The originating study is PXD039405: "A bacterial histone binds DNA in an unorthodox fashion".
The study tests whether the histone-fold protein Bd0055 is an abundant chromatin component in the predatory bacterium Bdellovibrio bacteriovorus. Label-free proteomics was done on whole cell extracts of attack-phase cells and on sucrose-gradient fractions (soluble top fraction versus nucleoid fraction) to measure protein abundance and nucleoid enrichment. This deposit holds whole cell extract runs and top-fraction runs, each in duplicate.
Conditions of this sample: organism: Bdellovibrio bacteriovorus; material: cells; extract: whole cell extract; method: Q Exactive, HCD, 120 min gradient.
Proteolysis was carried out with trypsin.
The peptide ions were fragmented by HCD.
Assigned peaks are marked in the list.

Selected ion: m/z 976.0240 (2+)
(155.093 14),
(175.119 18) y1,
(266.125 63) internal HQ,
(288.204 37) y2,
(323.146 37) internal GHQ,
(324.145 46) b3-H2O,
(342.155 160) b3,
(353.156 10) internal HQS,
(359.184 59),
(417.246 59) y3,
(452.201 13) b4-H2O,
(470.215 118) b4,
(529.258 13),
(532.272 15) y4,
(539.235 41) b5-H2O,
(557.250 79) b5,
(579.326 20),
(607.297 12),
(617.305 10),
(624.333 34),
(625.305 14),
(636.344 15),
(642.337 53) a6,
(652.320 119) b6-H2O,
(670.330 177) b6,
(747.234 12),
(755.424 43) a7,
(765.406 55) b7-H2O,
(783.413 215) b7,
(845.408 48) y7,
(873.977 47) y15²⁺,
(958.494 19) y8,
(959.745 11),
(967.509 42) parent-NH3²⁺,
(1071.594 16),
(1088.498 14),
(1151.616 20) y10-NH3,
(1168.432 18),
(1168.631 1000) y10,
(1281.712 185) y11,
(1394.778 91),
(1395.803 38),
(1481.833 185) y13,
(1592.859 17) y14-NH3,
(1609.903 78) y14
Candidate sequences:
  FGHQSLIPLLNAQDELR: low
  FGHQSIIPLLNAQDELR: low
Mass alone cannot separate the I and L versions.